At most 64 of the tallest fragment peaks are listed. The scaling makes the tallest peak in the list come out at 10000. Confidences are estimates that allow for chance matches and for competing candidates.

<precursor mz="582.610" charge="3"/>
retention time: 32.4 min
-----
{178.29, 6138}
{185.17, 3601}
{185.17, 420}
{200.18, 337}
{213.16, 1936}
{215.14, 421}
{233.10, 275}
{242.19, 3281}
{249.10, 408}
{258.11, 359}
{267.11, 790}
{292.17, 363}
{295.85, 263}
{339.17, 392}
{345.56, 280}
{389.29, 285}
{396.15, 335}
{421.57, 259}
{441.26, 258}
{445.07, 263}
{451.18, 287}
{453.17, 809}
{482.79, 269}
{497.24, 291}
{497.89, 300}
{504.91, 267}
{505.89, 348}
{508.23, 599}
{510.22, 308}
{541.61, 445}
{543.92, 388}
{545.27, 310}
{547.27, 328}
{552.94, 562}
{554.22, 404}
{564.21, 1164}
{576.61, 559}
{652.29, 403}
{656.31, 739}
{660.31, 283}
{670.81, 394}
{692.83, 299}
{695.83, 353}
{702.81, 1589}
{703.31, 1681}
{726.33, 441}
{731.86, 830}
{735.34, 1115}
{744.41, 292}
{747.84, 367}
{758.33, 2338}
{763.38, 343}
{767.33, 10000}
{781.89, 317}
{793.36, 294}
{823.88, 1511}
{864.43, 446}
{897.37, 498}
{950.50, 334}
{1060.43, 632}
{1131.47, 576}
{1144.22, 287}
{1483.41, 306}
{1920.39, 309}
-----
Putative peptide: VIETM(ox)YETGKDMNAK
Confidence: 0.99
Mods: oxidation on M5
Molecular formula: C73H120N18O27S2
Share of listed intensity explained: 48%
Measured neutral mass: 1744.808 Da
Residues whose order the peaks leave open: M5-Y6, G9-K15
Annotation:
185.17	a(2)
213.16	b(2)
451.18	int(YETG)
497.24	y(9)(2+)
576.61	parent-18(3+)
652.29	y(11)(2+)
670.81	y(12)-64(2+)
702.81	y(12)(2+)
703.31	y(12)(2+) 13C
735.34	b(6)-18
758.33	y(13)-18(2+)
763.38	y(7)
767.33	y(13)(2+)
823.88	y(14)(2+)
864.43	y(8)

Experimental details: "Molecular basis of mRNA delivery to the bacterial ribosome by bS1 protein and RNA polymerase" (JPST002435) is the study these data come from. The sample was sourced from Escherichia coli. Conditions of this sample: fraction: peptide SEC fraction 10. Enzymatic digestion was performed using trypsin. The peptide ions were fragmented by HCD; the mass spectrometer was Orbitrap Fusion Lumos.